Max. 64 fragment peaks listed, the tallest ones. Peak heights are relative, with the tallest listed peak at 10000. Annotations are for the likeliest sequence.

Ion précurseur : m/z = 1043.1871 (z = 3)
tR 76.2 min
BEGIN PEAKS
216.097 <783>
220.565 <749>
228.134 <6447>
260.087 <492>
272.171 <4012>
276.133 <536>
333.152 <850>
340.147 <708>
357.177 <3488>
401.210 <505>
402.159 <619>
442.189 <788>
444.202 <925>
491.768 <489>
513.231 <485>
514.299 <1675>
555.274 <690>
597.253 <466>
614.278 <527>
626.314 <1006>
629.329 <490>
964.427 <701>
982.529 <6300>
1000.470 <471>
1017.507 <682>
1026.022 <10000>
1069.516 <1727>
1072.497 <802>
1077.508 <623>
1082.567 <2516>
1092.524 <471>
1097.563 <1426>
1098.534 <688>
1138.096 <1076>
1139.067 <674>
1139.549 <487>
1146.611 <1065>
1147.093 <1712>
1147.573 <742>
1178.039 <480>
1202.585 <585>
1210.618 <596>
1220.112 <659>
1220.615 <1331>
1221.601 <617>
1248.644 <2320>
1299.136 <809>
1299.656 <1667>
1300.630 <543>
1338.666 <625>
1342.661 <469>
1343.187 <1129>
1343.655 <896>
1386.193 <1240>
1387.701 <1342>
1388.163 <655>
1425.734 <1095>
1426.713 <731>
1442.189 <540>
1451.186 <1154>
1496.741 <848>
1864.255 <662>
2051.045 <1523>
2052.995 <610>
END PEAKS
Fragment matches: 272.171 (y2 +PR) | 401.210 (y3 +E) | 514.299 (y4 +I) | 629.329 (y5 +D) | 982.529 (y8 +PQK) | 491.768 (y8 2+) | 1097.563 (y9 +D) | 1425.734 (y12 +SQI) | 1496.741 (y13 +A) | 2051.045 (y18) | 1026.022 (y18 2+) | 1082.567 (y19 2+ +I) | 1146.611 (y20 2+ +Q) | 1220.112 (y21 2+ +F) | 1248.644 (y22 2+ +G) | 1342.661 (y24 2+ +ST) | 1386.193 (y25 2+ +S) | 228.134 (b2 +NL) | 357.177 (b3 +E) | 444.202 (b4 +S) | 964.427 (b9) | 1077.508 (b10 +I) | 1017.507 (y18-NH3 2+) | 1138.096 (y20-NH3 2+) | 1442.189 (y26-NH3 2+) | 340.147 (b3-NH3) | 513.231 (b5-H2O) | 614.278 (b6-H2O) | 1299.136 (b24-NH3 2+) | 216.097 (int(SQ)) | 276.133 (int(FQ)) | 333.152 (int(GFQ)) | 555.274 (int(PSQEL)) | 626.314 (int(PSQELA)) | 1220.615 (y21 2+ isotope)
Best candidate: NLESSTGFQIPSQELASQIDPQKDIEPR
ID confidence: confident, 99%
Other possibilities: n/a
Mods: none
Elemental formula: C134H215N37O49
Calculated mass: 3126.5469 Da
Mass error: -2.4 ppm
Matched intensity: 72%
Cleavages seen: 16 of 27
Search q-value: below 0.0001
Precursor neutral mass: 3126.539 Da
Order not shown by the fragments: N1-L2, S5-T6, P11-L15, S17-I19, P21-K23, P27-R28

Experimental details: Species sampled: Homo sapiens. Conditions of this sample: strain: HEK293; material: cell lysate; extract: GFP-Trap affinity pull-down. Protease: trypsin. How were the spectra acquired? On Q Exactive HF-X, using HCD.